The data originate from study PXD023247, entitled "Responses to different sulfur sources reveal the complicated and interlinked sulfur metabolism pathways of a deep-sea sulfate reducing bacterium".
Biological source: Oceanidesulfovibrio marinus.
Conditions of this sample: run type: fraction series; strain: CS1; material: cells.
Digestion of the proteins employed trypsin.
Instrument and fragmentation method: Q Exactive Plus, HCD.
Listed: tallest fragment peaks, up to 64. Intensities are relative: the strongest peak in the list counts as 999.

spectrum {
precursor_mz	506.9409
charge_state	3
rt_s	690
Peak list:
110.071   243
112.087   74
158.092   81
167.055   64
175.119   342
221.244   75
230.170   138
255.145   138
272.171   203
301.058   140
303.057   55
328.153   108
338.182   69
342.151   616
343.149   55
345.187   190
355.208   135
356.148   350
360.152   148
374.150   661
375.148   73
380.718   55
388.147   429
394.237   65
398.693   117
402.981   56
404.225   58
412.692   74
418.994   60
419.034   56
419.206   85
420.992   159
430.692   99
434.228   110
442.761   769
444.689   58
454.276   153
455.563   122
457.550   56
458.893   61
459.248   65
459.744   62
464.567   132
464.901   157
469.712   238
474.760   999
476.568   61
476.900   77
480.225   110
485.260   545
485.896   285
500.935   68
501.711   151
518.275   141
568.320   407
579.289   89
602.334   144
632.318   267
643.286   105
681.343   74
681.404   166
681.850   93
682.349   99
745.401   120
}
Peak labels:
175.119,y(1) +R
404.225,y(3) +TQ
345.187,y(5)++ +RE
459.248,y(7)++ +ID
602.334,b(4)
158.092,y(1)-NH3
485.260,b(7)-NH3++
500.935,precursor-H2O+++
112.087,Imm-R-NH3
230.170,whole tag
Ranked matches: {"[TMT6plex]-TAAEIDRETQR": "probable"}
Elemental formula: C59[13C]4H108N19[15N]O23
Calculated monoisotopic mass: 1517.8001 Da
Mass error: +0.5 ppm
Share of listed intensity explained: 15%
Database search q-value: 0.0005
Observed mass: 1517.801 Da
Stretches of unproven order: T1-E4, I5-D6, R7-E8, T9-Q10